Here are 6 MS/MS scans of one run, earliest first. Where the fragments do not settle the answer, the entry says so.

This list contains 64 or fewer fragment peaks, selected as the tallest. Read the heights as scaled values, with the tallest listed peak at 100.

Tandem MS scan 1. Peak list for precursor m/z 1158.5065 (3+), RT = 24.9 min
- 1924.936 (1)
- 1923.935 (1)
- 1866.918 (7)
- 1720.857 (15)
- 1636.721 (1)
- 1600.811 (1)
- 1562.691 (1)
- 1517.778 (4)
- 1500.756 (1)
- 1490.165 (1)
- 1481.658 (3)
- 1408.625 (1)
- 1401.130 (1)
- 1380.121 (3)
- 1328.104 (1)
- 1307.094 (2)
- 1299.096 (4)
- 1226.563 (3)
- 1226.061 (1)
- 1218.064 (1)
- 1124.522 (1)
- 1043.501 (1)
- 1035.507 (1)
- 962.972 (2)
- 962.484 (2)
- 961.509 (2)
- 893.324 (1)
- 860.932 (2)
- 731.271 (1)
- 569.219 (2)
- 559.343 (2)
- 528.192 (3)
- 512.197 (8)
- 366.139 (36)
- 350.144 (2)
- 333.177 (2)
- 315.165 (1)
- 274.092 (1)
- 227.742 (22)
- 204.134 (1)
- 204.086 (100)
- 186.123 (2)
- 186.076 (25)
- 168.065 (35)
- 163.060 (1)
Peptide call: NVETNNSTVLIEGK with an N-glycan of about 1956 Da, composition not settled (prob. 0.90)
Assigned peaks:
- 1924.936 (1) [Y2 M+1]
- 1923.935 (1) [Y2]
- 1866.918 (7) [Y1+Fuc]
- 1720.857 (15) [Y1]
- 1636.721 (1) [?]
- 1600.811 (1) [?]
- 1562.691 (1) [?]
- 1517.778 (4) [Y0]
- 1500.756 (1) [?]
- 1490.165 (1) [?]
- 1481.658 (3) [?]
- 1408.625 (1) [?]
- 1401.130 (1) [?]
- 1380.121 (3) [?]
- 1328.104 (1) [?]
- 1307.094 (2) [?]
- 1299.096 (4) [?]
- 1226.563 (3) [?]
- 1226.061 (1) [?]
- 1218.064 (1) [?]
- 1124.522 (1) [Y4^2]
- 1043.501 (1) [Y3^2]
- 1035.507 (1) [Y2+Fuc^2]
- 962.972 (2) [?]
- 962.484 (2) [Y2^2]
- 961.509 (2) [?]
- 893.324 (1) [?]
- 860.932 (2) [Y1^2]
- 731.271 (1) [?]
- 569.219 (2) [?]
- 559.343 (2) [y5]
- 528.192 (3) [Hex2HexNAc]
- 512.197 (8) [HexHexNAcFuc]
- 366.139 (36) [HexHexNAc]
- 350.144 (2) [?]
- 333.177 (2) [y3]
- 315.165 (1) [a3]
- 274.092 (1) [?]
- 227.742 (22) [?]
- 204.134 (1) [y2]
- 204.086 (100) [HexNAc]
- 186.123 (2) [a2]
- 186.076 (25) [HexNAc-H2O]
- 168.065 (35) [HexNAc-2H2O]
- 163.060 (1) [?]

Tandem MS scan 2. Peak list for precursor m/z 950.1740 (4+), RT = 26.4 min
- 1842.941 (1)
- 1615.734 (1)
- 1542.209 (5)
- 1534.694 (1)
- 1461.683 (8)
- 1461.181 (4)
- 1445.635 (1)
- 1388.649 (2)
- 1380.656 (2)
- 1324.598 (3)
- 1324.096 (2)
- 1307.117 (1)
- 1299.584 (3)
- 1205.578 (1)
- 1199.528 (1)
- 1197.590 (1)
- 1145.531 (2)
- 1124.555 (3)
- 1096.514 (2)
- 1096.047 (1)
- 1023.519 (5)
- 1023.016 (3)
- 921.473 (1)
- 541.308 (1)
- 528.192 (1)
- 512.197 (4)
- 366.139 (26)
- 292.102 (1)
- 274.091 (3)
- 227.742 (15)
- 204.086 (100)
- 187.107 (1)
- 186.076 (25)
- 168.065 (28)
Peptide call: no reliable match

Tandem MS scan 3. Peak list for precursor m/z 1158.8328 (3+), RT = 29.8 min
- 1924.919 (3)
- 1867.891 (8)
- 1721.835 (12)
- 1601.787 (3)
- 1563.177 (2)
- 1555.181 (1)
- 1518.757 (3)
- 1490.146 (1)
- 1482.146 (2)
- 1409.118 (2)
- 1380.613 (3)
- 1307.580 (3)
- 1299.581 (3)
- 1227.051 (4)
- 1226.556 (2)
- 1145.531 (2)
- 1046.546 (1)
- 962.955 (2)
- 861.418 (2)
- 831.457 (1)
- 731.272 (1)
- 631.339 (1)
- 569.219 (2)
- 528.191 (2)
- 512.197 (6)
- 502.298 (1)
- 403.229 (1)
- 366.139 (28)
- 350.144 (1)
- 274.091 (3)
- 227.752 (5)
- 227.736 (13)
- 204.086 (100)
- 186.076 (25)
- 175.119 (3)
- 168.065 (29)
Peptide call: VQNMSQSIEVLDR with an N-glycan of about 1956 Da, composition not settled (prob. 0.90)
Assigned peaks:
- 1924.919 (3) [Y2]
- 1867.891 (8) [Y1+Fuc]
- 1721.835 (12) [Y1]
- 1601.787 (3) [?]
- 1563.177 (2) [?]
- 1555.181 (1) [?]
- 1518.757 (3) [Y0]
- 1490.146 (1) [?]
- 1482.146 (2) [?]
- 1409.118 (2) [?]
- 1380.613 (3) [?]
- 1307.580 (3) [?]
- 1299.581 (3) [?]
- 1227.051 (4) [?]
- 1226.556 (2) [?]
- 1145.531 (2) [?]
- 1046.546 (1) [y9]
- 962.955 (2) [Y2^2]
- 861.418 (2) [Y1^2]
- 831.457 (1) [y7]
- 731.272 (1) [?]
- 631.339 (1) [y5]
- 569.219 (2) [?]
- 528.191 (2) [Hex2HexNAc]
- 512.197 (6) [HexHexNAcFuc]
- 502.298 (1) [y4]
- 403.229 (1) [y3]
- 366.139 (28) [HexHexNAc]
- 350.144 (1) [?]
- 274.091 (3) [?]
- 227.752 (5) [?]
- 227.736 (13) [?]
- 204.086 (100) [HexNAc]
- 186.076 (25) [HexNAc-H2O]
- 175.119 (3) [y1]
- 168.065 (29) [HexNAc-2H2O]

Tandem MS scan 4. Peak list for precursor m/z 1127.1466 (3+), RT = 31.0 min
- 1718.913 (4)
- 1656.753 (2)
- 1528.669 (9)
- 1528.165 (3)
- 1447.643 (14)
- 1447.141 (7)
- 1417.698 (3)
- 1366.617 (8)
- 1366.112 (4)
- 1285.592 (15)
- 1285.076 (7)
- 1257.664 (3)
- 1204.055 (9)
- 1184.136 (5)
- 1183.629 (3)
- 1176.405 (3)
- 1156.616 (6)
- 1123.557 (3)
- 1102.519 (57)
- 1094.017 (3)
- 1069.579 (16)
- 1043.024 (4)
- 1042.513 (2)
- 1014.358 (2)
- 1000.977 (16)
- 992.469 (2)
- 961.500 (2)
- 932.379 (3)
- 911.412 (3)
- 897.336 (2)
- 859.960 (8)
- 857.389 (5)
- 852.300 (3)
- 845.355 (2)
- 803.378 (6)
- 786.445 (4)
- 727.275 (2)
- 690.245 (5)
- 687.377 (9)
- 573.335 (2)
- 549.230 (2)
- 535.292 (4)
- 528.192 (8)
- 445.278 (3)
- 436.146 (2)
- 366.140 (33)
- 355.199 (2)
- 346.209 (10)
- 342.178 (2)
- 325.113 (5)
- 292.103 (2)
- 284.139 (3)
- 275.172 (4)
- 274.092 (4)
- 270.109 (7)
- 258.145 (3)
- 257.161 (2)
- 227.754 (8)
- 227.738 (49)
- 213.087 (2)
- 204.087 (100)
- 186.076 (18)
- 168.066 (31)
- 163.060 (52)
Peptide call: GPDLSNC[Carbamidomethyl]TSPWVNQVAQK, glycosylated (about 1378 Da of glycan, composition uncertain) (prob. 0.90)
Assigned peaks:
- 1718.913 (4) [?]
- 1656.753 (2) [?]
- 1528.669 (9) [?]
- 1528.165 (3) [?]
- 1447.643 (14) [Y5^2 M+1]
- 1447.141 (7) [Y5^2]
- 1417.698 (3) [y12]
- 1366.617 (8) [Y4^2 M+1]
- 1366.112 (4) [Y4^2]
- 1285.592 (15) [?]
- 1285.076 (7) [Y3^2]
- 1257.664 (3) [y11]
- 1204.055 (9) [Y2^2]
- 1184.136 (5) [?]
- 1183.629 (3) [?]
- 1176.405 (3) [?]
- 1156.616 (6) [y10]
- 1123.557 (3) [?]
- 1102.519 (57) [Y1^2]
- 1094.017 (3) [?]
- 1069.579 (16) [y9]
- 1043.024 (4) [?]
- 1042.513 (2) [?]
- 1014.358 (2) [?]
- 1000.977 (16) [Y0^2]
- 992.469 (2) [?]
- 961.500 (2) [?]
- 932.379 (3) [b9]
- 911.412 (3) [?]
- 897.336 (2) [?]
- 859.960 (8) [?]
- 857.389 (5) [?]
- 852.300 (3) [?]
- 845.355 (2) [b8]
- 803.378 (6) [?]
- 786.445 (4) [y7]
- 727.275 (2) [b7-17]
- 690.245 (5) [?]
- 687.377 (9) [y6]
- 573.335 (2) [y5]
- 549.230 (2) [?]
- 535.292 (4) [y9^2]
- 528.192 (8) [Hex2HexNAc]
- 445.278 (3) [y4]
- 436.146 (2) [?]
- 366.140 (33) [HexHexNAc]
- 355.199 (2) [?]
- 346.209 (10) [y3]
- 342.178 (2) [internal-VNQ]
- 325.113 (5) [?]
- 292.103 (2) [?]
- 284.139 (3) [internal-PW]
- 275.172 (4) [y2]
- 274.092 (4) [?]
- 270.109 (7) [b3]
- 258.145 (3) [y2-17]
- 257.161 (2) [y2-18]
- 227.754 (8) [?]
- 227.738 (49) [?]
- 213.087 (2) [internal-PD]
- 204.087 (100) [HexNAc]
- 186.076 (18) [HexNAc-H2O]
- 168.066 (31) [HexNAc-2H2O]
- 163.060 (52) [?]

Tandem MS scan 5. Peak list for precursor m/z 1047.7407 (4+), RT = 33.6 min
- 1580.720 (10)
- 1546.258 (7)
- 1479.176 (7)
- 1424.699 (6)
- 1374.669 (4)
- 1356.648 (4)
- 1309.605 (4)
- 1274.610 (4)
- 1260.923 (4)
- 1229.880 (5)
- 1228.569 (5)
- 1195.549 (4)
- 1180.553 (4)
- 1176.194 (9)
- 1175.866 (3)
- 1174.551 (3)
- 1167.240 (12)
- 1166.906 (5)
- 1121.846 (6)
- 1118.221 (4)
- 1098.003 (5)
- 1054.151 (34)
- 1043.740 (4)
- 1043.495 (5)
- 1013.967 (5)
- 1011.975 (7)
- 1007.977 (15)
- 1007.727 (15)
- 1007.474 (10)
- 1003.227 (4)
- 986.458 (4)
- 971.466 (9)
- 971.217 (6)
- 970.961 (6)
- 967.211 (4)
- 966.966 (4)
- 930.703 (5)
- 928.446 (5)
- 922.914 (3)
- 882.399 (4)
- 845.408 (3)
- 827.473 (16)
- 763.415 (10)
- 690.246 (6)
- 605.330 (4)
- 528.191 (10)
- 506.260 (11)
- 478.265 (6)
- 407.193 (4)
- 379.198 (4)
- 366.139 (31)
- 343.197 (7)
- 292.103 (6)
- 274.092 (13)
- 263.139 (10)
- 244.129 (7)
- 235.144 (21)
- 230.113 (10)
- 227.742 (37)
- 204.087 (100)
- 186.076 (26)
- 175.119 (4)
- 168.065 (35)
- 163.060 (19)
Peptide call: VYSGVVSLSTENIYSFNHTSHPGQVTAVR plus an N-glycan near 1038 Da; its composition is open (prob. 0.90)
Assigned peaks:
- 1580.720 (10) [?]
- 1546.258 (7) [?]
- 1479.176 (7) [?]
- 1424.699 (6) [?]
- 1374.669 (4) [?]
- 1356.648 (4) [?]
- 1309.605 (4) [?]
- 1274.610 (4) [?]
- 1260.923 (4) [?]
- 1229.880 (5) [?]
- 1228.569 (5) [?]
- 1195.549 (4) [?]
- 1180.553 (4) [?]
- 1176.194 (9) [?]
- 1175.866 (3) [?]
- 1174.551 (3) [?]
- 1167.240 (12) [Y1+Fuc^3 M+1]
- 1166.906 (5) [Y1+Fuc^3]
- 1121.846 (6) [?]
- 1118.221 (4) [Y1^3]
- 1098.003 (5) [?]
- 1054.151 (34) [?]
- 1043.740 (4) [?]
- 1043.495 (5) [?]
- 1013.967 (5) [?]
- 1011.975 (7) [?]
- 1007.977 (15) [?]
- 1007.727 (15) [?]
- 1007.474 (10) [?]
- 1003.227 (4) [?]
- 986.458 (4) [?]
- 971.466 (9) [?]
- 971.217 (6) [?]
- 970.961 (6) [?]
- 967.211 (4) [?]
- 966.966 (4) [?]
- 930.703 (5) [?]
- 928.446 (5) [?]
- 922.914 (3) [?]
- 882.399 (4) [?]
- 845.408 (3) [?]
- 827.473 (16) [y8]
- 763.415 (10) [?]
- 690.246 (6) [?]
- 605.330 (4) [b6]
- 528.191 (10) [Hex2HexNAc]
- 506.260 (11) [b5]
- 478.265 (6) [a5]
- 407.193 (4) [b4]
- 379.198 (4) [a4]
- 366.139 (31) [HexHexNAc]
- 343.197 (7) [internal-SGVV]
- 292.103 (6) [?]
- 274.092 (13) [?]
- 263.139 (10) [b2]
- 244.129 (7) [internal-SGV]
- 235.144 (21) [a2]
- 230.113 (10) [?]
- 227.742 (37) [?]
- 204.087 (100) [HexNAc]
- 186.076 (26) [HexNAc-H2O]
- 175.119 (4) [y1]
- 168.065 (35) [HexNAc-2H2O]
- 163.060 (19) [?]

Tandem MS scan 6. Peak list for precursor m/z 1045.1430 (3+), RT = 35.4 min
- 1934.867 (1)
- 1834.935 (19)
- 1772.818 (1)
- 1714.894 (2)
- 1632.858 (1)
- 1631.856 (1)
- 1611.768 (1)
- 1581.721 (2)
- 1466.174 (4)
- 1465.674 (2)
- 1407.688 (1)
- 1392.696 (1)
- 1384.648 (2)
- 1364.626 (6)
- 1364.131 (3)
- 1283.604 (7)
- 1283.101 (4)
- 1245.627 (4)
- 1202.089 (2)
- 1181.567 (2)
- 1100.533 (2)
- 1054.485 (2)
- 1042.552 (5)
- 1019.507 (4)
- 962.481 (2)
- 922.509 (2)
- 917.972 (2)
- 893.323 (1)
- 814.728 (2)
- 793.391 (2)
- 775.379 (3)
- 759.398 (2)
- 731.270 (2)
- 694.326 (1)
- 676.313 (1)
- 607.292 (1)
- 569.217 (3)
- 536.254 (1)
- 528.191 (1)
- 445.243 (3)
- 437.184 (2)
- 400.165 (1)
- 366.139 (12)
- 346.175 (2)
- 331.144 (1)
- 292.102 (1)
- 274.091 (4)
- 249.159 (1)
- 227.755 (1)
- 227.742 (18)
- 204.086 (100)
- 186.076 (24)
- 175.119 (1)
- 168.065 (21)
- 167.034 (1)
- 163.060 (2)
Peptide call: YLC[Carbamidomethyl]VASVPSVPGLNR, glycosylated (about 1502 Da of glycan, composition uncertain) (prob. 0.90)
Assigned peaks:
- 1934.867 (1) [?]
- 1834.935 (19) [Y1]
- 1772.818 (1) [?]
- 1714.894 (2) [?]
- 1632.858 (1) [Y0 M+1]
- 1631.856 (1) [Y0]
- 1611.768 (1) [?]
- 1581.721 (2) [?]
- 1466.174 (4) [?]
- 1465.674 (2) [?]
- 1407.688 (1) [?]
- 1392.696 (1) [?]
- 1384.648 (2) [?]
- 1364.626 (6) [?]
- 1364.131 (3) [?]
- 1283.604 (7) [?]
- 1283.101 (4) [?]
- 1245.627 (4) [?]
- 1202.089 (2) [?]
- 1181.567 (2) [Y4^2]
- 1100.533 (2) [Y3^2]
- 1054.485 (2) [?]
- 1042.552 (5) [?]
- 1019.507 (4) [Y2^2]
- 962.481 (2) [?]
- 922.509 (2) [?]
- 917.972 (2) [Y1^2]
- 893.323 (1) [?]
- 814.728 (2) [?]
- 793.391 (2) [b7]
- 775.379 (3) [b7-18]
- 759.398 (2) [?]
- 731.270 (2) [?]
- 694.326 (1) [b6]
- 676.313 (1) [b6-18]
- 607.292 (1) [b5]
- 569.217 (3) [?]
- 536.254 (1) [b4]
- 528.191 (1) [Hex2HexNAc]
- 445.243 (3) [?]
- 437.184 (2) [b3]
- 400.165 (1) [?]
- 366.139 (12) [HexHexNAc]
- 346.175 (2) [?]
- 331.144 (1) [internal-C[Carbamidomethyl]VA]
- 292.102 (1) [?]
- 274.091 (4) [?]
- 249.159 (1) [a2]
- 227.755 (1) [?]
- 227.742 (18) [?]
- 204.086 (100) [HexNAc]
- 186.076 (24) [HexNAc-H2O]
- 175.119 (1) [y1]
- 168.065 (21) [HexNAc-2H2O]
- 167.034 (1) [?]
- 163.060 (2) [?]

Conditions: Digested with trypsin. The method of fragmentation was HCD.